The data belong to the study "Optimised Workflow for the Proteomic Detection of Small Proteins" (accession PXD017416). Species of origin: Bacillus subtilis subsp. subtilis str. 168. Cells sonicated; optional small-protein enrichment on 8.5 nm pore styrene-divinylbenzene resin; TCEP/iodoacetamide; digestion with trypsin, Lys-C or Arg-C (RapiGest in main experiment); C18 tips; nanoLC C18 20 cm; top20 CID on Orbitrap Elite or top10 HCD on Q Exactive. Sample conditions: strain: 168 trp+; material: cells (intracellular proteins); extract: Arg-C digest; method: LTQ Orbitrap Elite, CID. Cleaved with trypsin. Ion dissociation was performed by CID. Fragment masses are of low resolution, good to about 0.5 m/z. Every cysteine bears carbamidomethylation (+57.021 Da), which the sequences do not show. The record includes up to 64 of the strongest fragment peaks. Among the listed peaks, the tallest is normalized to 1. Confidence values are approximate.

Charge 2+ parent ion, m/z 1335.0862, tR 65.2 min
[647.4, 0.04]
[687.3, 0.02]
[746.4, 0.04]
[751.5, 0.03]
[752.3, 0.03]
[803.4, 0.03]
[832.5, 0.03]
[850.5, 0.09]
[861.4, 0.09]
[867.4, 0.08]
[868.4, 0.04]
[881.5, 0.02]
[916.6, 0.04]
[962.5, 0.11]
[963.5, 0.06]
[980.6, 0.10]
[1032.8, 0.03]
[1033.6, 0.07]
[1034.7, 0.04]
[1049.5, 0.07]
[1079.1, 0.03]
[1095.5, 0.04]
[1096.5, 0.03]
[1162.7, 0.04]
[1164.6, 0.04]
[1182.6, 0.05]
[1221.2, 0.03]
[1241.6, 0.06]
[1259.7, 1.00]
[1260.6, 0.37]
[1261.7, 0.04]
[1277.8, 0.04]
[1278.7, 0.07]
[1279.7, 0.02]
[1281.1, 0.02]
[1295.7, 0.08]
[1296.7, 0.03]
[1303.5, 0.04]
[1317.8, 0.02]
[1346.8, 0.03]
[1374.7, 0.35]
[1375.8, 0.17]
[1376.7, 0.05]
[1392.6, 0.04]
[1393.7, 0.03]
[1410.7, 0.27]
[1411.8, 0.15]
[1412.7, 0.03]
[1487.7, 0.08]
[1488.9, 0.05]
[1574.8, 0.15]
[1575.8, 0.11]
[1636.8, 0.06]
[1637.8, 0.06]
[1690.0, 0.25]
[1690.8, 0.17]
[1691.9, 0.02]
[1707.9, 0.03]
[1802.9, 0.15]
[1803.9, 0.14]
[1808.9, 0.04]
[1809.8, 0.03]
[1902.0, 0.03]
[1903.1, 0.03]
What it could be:
#1 LDM[Oxidation]FMNVIDSLDPEATDVEDIDR 65%
#2 LDMFM[Oxidation]NVIDSLDPEATDVEDIDR 30%
Taxon: Bacillus subtilis
Fragment ions under the best match: y5 (647.4) | y6 (746.4) | b6-NH3 (751.5) | b7-NH3 (850.5) | y7 (861.4) | b7 (867.4) | b7 M+1 (868.4) | y8 or b8-H2O (962.5) | b8 (980.6) | y9 (1033.6) | y9 M+1 (1034.7) | b9 (1095.5) | b9 M+1 (1096.5) | y10 (1162.7) | b10-H2O (1164.6) | b10 (1182.6) | y21++ (1221.2) | y11-H2O (1241.6) | y11 (1259.7) | y11 M+1 (1260.6) | b11-H2O (1277.8) | b11 (1295.7) | b11 M+1 (1296.7) | y12 (1374.7) | y12 M+1 (1375.8) | b12 (1410.7) | b12 M+1 (1411.8) | y13 (1487.7) | y13 M+1 (1488.9) | y14 (1574.8) | y14 M+1 (1575.8) | b14 (1636.8) | b14 M+1 (1637.8) | y15 or b15-H2O (1690.0) | b15 (1707.9) | y16 (1802.9) | y16 M+1 (1803.9) | b16 (1808.9) | b16 M+1 (1809.8) | y17 (1902.0) | y17 M+1 (1903.1)